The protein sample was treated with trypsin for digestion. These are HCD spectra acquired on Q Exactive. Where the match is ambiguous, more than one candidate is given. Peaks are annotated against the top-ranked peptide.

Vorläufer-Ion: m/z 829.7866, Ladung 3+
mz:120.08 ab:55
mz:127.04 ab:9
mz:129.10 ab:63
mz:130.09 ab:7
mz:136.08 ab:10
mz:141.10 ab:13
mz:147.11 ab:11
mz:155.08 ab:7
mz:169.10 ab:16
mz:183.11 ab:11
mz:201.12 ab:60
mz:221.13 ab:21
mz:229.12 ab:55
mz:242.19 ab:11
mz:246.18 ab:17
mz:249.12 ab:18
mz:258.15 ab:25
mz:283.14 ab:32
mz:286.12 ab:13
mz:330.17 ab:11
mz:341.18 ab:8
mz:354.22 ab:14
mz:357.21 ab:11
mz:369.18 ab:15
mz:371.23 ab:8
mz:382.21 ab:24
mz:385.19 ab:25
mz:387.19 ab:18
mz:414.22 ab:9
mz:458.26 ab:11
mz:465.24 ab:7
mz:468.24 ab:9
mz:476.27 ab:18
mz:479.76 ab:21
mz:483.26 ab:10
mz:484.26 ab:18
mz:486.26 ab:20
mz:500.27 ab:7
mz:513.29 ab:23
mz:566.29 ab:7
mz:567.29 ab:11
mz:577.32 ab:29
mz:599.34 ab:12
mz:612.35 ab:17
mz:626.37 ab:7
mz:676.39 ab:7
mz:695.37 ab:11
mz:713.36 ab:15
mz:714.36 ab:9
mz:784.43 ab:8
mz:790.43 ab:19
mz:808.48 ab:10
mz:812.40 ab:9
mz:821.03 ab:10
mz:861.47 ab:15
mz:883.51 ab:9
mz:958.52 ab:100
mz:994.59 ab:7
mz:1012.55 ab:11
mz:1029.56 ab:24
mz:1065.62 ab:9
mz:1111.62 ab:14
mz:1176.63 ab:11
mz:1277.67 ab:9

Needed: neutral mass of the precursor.
Neutral mass: 2486.338 Da; formula: (m/z − 1.00728) × 3.

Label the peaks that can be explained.
mz,ion
147.11,y1
246.18,y2
476.27,y4
577.32,y5
676.39,y6
790.43,y7
861.47,y8
958.52,y9
479.76,y9++
1029.56,y10
1176.63,y11
1277.67,y12
229.12,b2
330.17,b3
387.19,b4
486.26,b5
599.34,b6
1012.55,b10
1111.62,b11
129.10,y1-H2O
130.09,y1-NH3
458.26,y4-H2O
369.18,b4-H2O
468.24,b5-H2O
201.12,a2
141.10,internal-AP-CO
155.08,internal-PG
169.10,internal-AP
221.13,internal-TF-CO
242.19,internal-IK
249.12,internal-TF
258.15,internal-TGV
283.14,internal-PAN
286.12,internal-PGM
371.23,internal-TGVI
382.21,internal-PANV
385.19,internal-PGMV
414.22,internal-KPGM
483.26,internal-PANVT
484.26,internal-PGMVV
120.08,imm F

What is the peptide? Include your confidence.
1) VETGVIKPGMVVTFAPANVTTEVK: 0.99

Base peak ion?
The ion observed at m/z 958.52 is y9. It represents the last 9 residues (PANVTTEVK), charge 1+.

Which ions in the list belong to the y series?
y1, y2, y4, y5, y6, y7, y8, y9, y10, y11 and y12.

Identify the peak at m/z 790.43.
m/z: 790.43 | Ion: y7 | Description: the last 7 residues (NVTTEVK), charge 1+